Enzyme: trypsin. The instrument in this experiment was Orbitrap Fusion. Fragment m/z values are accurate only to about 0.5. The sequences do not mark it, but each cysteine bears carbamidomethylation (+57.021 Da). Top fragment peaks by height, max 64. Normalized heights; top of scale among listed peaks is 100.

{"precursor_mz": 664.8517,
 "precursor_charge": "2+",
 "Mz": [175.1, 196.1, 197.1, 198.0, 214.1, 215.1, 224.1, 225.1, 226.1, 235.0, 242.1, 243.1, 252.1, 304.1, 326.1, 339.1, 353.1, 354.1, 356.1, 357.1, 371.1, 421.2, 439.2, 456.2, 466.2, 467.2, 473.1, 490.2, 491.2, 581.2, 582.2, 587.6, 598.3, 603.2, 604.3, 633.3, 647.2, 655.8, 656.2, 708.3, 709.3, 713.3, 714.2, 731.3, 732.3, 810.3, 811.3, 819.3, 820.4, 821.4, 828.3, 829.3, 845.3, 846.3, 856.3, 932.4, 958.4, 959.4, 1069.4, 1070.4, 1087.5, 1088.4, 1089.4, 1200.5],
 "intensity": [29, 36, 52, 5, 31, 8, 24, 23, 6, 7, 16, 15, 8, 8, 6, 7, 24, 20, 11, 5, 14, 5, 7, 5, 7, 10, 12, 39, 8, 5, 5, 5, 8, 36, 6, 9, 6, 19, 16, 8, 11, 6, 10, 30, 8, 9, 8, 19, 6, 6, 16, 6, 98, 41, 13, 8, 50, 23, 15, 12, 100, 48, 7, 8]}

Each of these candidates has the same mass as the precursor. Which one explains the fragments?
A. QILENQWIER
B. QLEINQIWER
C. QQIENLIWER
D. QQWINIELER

The peptide is QLEINQIWER (B).

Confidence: 99%
Interpreted peaks: y1 = 175.1; a2 = 214.1; b2-H2O = 224.1; b2 = 242.1; y2 = 304.1; b3-H2O = 353.1; b3 = 371.1; a4 = 456.2; b4-H2O = 466.2; b4-NH3 = 467.2; y3-NH3 = 473.1; y3 = 490.2; y3 M+1 = 491.2; b5-NH3 = 581.2; b5 = 598.3; y4 = 603.2; y4 M+1 = 604.3; parent-H2O++ = 655.8; b6-H2O = 708.3; b6-NH3 = 709.3; y5-H2O = 713.3; y5-NH3 = 714.2; y5 = 731.3; y5 M+1 = 732.3; y6-NH3 = 828.3; y6-NH3 M+1 = 829.3; y6 = 845.3; y6 M+1 = 846.3; y7 = 958.4; y7 M+1 = 959.4; y8-H2O = 1069.4; y8 = 1087.5; y8 M+1 = 1088.4; y9 = 1200.5